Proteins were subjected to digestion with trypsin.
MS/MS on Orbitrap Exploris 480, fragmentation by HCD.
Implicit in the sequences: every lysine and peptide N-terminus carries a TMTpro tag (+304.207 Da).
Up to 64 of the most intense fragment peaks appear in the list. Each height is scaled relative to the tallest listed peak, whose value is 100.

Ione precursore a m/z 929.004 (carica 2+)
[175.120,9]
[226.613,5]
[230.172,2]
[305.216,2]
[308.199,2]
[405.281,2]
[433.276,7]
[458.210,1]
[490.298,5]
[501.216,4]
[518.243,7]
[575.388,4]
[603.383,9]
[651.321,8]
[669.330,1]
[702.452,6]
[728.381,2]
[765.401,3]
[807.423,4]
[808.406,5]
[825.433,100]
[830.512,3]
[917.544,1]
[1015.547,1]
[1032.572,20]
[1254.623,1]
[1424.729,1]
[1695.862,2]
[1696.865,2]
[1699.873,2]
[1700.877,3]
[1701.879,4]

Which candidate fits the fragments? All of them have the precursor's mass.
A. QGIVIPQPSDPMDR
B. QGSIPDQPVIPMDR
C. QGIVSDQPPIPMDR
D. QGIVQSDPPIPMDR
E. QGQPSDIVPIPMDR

D (QGIVQSDPPIPMDR). Matched b and y ions stand at 8 for A, 5 for B, 11 for C, 13 for D and 6 for E.

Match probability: 0.99
Peak labels: y7+ = 825.433 | b7+ = 1032.572 | y1+ = 175.120 | b3+ = 603.383 | internal PPIPMD = 651.321 | b1+ = 433.276 | y4+ = 518.243 | b4+ = 702.452 | y7-NH3+ = 808.406 | b2+ = 490.298 | a3+ = 575.388 | y4-NH3+ = 501.216 | y7-H2O+ = 807.423 | b5+ = 830.512 | internal PPI = 308.199 | a1+ = 405.281 | y6+ = 728.381 | cleaved tag = 305.216 | b7-NH3+ = 1015.547 | y13+ = 1424.729 | b6+ = 917.544 | y11+ = 1254.623